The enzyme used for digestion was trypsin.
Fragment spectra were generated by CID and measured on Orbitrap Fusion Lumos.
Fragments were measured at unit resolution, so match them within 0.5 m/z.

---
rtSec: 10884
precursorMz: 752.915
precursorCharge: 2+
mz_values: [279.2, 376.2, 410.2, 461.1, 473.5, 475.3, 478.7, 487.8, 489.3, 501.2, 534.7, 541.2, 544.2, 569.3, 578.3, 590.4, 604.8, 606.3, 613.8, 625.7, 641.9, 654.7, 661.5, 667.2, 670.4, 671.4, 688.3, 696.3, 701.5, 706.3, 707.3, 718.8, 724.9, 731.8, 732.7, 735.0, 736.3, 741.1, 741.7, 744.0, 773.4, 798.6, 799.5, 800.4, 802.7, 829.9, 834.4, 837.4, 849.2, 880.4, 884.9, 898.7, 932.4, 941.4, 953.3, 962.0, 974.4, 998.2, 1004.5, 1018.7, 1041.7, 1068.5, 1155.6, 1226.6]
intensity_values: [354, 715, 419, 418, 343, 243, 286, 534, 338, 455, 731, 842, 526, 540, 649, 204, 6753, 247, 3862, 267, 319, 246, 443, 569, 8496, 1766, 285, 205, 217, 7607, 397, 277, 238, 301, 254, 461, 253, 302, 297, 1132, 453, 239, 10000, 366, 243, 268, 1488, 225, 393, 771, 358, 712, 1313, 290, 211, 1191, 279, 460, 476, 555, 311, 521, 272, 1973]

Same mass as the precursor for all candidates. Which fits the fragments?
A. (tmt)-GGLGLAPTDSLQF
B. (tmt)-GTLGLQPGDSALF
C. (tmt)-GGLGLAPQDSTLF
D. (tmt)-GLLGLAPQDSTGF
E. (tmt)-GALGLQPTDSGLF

B

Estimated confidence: almost certain
Labelled peaks: 279.2 y2; 706.3 y7; 834.4 y8; 1004.5 y10; 671.4 b5; 799.5 b6; 1068.5 b9; 1155.6 b10; 1226.6 b11; 688.3 y7-H2O; 541.2 b4-NH3; 744.0 precursor-H2O²⁺; 707.3 y7+i; 800.4 b6+i